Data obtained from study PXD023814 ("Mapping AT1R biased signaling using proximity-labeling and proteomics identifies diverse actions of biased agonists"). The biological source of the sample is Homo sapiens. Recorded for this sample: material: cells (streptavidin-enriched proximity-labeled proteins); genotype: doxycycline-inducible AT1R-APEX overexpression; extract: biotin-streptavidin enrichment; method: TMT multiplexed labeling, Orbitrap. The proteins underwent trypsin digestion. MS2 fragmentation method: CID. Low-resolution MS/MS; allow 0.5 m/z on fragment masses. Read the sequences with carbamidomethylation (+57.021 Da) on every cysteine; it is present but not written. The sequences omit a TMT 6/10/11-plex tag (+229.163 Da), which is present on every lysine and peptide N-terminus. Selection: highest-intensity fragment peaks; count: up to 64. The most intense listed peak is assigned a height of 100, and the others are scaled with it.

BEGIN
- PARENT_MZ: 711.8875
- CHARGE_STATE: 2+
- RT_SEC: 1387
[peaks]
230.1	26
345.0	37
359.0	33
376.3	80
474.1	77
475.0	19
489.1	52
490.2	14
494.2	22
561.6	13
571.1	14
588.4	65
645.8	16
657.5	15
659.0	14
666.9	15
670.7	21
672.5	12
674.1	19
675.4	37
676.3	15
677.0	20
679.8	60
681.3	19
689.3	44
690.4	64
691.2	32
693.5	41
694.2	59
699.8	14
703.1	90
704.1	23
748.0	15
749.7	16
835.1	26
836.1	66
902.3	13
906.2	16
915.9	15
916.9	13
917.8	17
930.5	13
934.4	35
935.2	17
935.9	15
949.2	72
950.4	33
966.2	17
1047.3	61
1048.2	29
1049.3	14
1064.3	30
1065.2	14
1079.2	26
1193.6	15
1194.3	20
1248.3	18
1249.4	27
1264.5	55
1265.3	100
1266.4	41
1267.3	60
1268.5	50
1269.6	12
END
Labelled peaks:
359.0 → b1
376.3 → y1
474.1 → b2
475.0 → b2 iso1
489.1 → y2
490.2 → y2 iso1
571.1 → b3-NH3
588.4 → y3
675.4 → y4
676.3 → y4 iso1
703.1 → precursor-H2O++
748.0 → b4
835.1 → b5 or y5
934.4 → b6
949.2 → y6
1047.3 → b7
1048.2 → b7 iso1
1064.3 → y7
1065.2 → y7 iso1
Best hit: EDNCSVLK 99%
Mass error: +1.0 ppm
Bond coverage: 6 of 7
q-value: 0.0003
Organism: Homo sapiens
Precursor neutral mass: 1421.760 Da